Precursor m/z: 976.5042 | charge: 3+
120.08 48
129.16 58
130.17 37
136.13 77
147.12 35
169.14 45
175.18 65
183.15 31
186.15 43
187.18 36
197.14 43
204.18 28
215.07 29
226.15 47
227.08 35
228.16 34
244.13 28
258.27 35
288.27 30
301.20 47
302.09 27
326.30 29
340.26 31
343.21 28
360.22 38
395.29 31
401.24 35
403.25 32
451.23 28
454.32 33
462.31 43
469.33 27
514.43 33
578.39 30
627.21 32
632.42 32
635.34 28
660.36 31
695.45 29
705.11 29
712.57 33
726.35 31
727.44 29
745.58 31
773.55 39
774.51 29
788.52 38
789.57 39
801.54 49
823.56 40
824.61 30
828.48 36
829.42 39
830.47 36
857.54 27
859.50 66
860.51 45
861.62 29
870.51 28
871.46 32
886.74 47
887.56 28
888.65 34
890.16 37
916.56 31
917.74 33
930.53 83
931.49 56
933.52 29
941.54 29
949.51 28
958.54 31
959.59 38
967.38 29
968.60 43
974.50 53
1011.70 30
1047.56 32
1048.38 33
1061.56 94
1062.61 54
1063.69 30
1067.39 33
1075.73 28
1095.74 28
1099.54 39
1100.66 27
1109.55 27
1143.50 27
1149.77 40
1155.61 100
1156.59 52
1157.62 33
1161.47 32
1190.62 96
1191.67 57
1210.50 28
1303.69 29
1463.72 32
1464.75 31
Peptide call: (+57.02)-KLYPEIEPQPVIC(+57.02)LESDAC(+57.02)NLLIR
Conf.: tentative, 60%
Runners-up: K(+57.02)LYPEIEPQPVIC(+57.02)LESDAC(+57.02)NLLIR [doubtful, 10%]
The doubt is over which residue is modified.
Observed mass: 2926.491 Da
Explained peaks for the leading candidate: 136.13 (immonium Y); 175.18 (y1); 186.15 (b1); 288.27 (y2); 401.24 (y3); 462.31 (b3); 514.43 (y4); 578.39 (b9^2); 788.52 (y6); 801.54 (b6); 859.50 (y7); 860.51 (y7 isotope); 930.53 (b7); 931.49 (b7 isotope); 974.50 (y8); 1061.56 (y9); 1062.61 (y9 isotope); 1155.61 (b9); 1156.59 (b9 isotope); 1190.62 (y10); 1191.67 (y10 isotope); 1303.69 (y11); 1463.72 (y12); 1464.75 (y12 isotope)

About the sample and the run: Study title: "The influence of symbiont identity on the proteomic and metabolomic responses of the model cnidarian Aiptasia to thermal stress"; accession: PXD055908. The sample was obtained from Exaiptasia diaphana. Sample conditions: material: host tissue fraction (symbionts removed). Digestion was done with trypsin. Instrument used: Orbitrap Fusion Lumos. Fragmentation used: HCD. Fragment m/z values are accurate only to about 0.5.